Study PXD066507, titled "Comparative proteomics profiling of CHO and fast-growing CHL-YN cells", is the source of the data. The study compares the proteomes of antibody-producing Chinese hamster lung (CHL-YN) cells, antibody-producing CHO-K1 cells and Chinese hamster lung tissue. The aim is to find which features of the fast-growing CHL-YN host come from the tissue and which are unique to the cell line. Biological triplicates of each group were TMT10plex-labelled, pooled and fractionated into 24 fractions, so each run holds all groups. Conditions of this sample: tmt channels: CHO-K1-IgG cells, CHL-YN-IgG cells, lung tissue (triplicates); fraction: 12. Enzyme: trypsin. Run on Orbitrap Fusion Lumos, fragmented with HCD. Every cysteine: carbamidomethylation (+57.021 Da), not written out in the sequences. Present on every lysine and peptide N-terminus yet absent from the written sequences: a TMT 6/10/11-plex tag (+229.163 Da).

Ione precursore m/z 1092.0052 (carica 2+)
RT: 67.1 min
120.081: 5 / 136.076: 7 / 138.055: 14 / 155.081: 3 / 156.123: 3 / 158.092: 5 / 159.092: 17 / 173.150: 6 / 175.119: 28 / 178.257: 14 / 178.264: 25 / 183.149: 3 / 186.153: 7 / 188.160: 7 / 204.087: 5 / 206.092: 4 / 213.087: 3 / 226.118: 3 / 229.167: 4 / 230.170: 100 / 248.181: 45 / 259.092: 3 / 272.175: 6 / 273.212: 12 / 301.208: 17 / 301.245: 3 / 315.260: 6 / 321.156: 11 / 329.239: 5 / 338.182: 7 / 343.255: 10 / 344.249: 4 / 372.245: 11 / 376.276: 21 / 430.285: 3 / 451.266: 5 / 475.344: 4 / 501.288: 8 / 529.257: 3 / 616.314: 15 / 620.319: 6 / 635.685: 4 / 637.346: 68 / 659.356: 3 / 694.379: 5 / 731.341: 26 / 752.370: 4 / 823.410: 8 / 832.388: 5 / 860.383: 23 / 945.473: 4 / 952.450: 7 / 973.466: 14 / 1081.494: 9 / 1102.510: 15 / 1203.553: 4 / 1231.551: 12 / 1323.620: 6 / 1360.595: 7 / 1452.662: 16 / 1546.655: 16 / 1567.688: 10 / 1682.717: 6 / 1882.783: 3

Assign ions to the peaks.
136.08: Y immonium | 158.09: y1-NH3 | 159.09: W immonium | 175.12: y1 | 230.17: whole tag | 259.09: int(EE) | 273.21: a1 | 301.21: b1 | 321.16: y2-NH3 | 338.18: y2 | 344.25: a2 | 372.25: b2 | 451.27: y3 | 501.29: b3 | 616.31: b4 | 620.32: y4-NH3 | 637.35: y4 | 731.34: b5 | 752.37: y5 | 823.41: y6 | 832.39: a6 | 860.38: b6 | 945.47: a7 | 952.45: y7 | 973.47: b7 | 1081.49: y8 | 1102.51: b8 | 1203.55: a9 | 1231.55: b9 | 1323.62: y10 | 1360.60: b10 | 1452.66: y11 | 1546.66: b12 | 1567.69: y12 | 1682.72: y13 | 1882.78: y15

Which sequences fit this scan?
AAEDDELEEEADWIYR
ID confidence: 99%
Alternatives: none found

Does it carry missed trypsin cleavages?
Missed cleavages: none.

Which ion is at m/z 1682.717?
The peak at m/z 1682.717 comes from y13, that is, the last 13 residues (DDELEEEADWIYR), charge 1+.

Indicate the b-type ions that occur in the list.
b1, b2, b3, b4, b5, b6, b7, b8, b9, b10 and b12.

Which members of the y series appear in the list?
y1, y2, y3, y4, y5, y6, y7, y8, y10, y11, y12, y13 and y15.